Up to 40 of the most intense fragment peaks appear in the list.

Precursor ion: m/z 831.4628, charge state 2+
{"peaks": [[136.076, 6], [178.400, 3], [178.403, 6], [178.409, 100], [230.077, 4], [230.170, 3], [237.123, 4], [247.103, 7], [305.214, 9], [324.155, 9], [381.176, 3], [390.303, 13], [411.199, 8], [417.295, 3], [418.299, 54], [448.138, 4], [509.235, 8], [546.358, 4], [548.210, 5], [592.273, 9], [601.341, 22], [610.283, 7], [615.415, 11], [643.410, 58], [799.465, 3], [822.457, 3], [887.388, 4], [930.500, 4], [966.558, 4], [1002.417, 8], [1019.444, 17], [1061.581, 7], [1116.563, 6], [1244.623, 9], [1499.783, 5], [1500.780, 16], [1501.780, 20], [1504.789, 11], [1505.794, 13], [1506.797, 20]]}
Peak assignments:
305.21  tag ion
390.30  a1
418.30  b1
546.36  b2
601.34  y5
822.46  p-H2O(2+)
930.50  y8
1061.58  b7
1116.56  y10
1244.62  y11
Peptide call: [+304.2071]-LQGETLDQQLGR
How sure: 90%
Also possible: -
Formula: C64[13C]7H121N19[15N]2O24 | Mass error: +2.5 ppm | Explained intensity: 25% | Bonds covered: 4 of 11 | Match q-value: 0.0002 | Species: Homo sapiens | Stretches of unproven order: G3-E4, T5-D7, Q8-R12

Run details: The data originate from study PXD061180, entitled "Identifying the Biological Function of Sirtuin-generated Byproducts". Organism(s): Homo sapiens. Digested with trypsin. Setup: Orbitrap Fusion Lumos, HCD.